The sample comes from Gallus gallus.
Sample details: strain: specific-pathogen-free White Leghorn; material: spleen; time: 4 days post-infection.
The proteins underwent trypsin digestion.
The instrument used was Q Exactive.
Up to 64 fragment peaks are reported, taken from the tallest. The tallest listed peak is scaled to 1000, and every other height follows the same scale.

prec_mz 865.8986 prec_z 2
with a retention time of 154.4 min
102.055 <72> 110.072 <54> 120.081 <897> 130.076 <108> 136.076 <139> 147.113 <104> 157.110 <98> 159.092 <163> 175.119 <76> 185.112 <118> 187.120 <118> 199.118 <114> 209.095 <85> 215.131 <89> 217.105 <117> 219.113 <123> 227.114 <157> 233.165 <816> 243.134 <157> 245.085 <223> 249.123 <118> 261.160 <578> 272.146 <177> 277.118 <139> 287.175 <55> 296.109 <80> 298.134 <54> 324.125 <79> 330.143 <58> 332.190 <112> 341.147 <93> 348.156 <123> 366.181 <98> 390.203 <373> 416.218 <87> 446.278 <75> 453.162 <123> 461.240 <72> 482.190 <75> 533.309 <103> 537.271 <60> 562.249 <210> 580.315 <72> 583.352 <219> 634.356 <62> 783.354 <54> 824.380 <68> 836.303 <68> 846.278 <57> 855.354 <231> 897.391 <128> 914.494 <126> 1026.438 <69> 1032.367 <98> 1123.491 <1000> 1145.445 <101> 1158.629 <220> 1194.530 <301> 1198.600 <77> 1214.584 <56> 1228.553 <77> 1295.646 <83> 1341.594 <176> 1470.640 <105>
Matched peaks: y9 at 1123.491, Imm-F at 120.081, a2 at 233.165, b2 at 261.160, b3 at 390.203, y10 at 1194.530, y9^2 at 562.249, y11 at 1341.594, Imm-W at 159.092, internal-LE at 243.134, internal-EF at 277.118, y7 at 897.391, internal-FA at 219.113, internal-EFA at 348.156, internal-EF-CO at 249.123, y12 at 1470.640, y1 at 147.113, y4 at 533.309, internal-PEN at 341.147, y3 at 446.278, Imm-E at 102.055, internal-LEFA at 461.240, y8 at 1026.438, y5 at 634.356, b4 at 537.271, internal-EFA-H2O at 330.143, y6 at 783.354
Top candidate: FLEFAPENC(mmts)TSWIK
Estimated confidence: 99%
PTMs: methylthio (MMTS) blocking on C9 | Chemical formula: C80H115N17O22S2 | Theoretical neutral mass: 1729.7844 Da | Intensity explained: 61% | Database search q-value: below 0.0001 | Species: Gallus gallus | Measured neutral mass: 1729.783 Da